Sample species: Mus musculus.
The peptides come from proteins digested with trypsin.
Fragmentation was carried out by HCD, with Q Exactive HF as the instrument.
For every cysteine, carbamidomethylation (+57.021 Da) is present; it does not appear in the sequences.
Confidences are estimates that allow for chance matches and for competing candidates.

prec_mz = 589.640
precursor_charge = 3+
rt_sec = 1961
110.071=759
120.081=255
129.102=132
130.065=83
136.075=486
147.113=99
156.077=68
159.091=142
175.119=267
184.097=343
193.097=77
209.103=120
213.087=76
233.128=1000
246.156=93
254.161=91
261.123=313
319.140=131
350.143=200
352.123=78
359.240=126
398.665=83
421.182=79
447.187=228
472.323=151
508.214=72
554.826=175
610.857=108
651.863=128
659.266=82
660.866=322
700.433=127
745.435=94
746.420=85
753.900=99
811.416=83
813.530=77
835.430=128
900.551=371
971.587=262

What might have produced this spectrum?
1. PYADPDHASLK[+100.0160]ILAR (0.90)

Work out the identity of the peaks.
110.071 [immonium H] | 136.075 [immonium Y] | 175.119 [y1] | 209.103 [internal HA] | 213.087 [internal DP] | 233.128 [a2] | 246.156 [y2] | 261.123 [b2] | 350.143 [internal PDH] | 359.240 [y3] | 398.665 [b7^2] | 421.182 [internal PDHA] | 447.187 [b4] | 472.323 [y4] | 508.214 [internal PDHAS] | 554.826 [y9^2] | 651.863 [y11-H2O^2] | 659.266 [b6] | 660.866 [y11^2] | 700.433 [y5] | 753.900 [y13^2] | 835.430 [y14^2] | 900.551 [y7] | 971.587 [y8]